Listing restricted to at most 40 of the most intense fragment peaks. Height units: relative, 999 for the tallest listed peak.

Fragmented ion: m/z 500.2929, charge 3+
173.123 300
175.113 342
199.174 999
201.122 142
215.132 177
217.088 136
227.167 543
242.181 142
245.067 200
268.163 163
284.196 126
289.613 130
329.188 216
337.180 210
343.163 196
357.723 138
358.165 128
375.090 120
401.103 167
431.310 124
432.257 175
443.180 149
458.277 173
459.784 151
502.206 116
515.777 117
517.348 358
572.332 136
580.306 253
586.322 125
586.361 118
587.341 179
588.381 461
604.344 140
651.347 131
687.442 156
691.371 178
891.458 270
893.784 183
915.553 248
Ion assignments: [(517.348, "y(4)"), (588.381, "y(5)"), (687.442, "y(6)"), (915.553, "y(9)"), (458.277, "y(9)^2"), (515.777, "y(10)^2"), (580.306, "y(11)^2")]
Proposed peptide: ILIEDGNGVATLKR [probable]
Precursor error: +3.6 ppm; Cleavages seen: 6 of 13; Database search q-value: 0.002; Observed mass: 1497.857 Da; Order taken from the database: G6-G8, T11-R14

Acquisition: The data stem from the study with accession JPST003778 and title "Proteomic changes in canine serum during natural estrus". Conditions of this sample: organism: Canis lupus familiaris; material: serum. The peptides come from proteins digested with trypsin.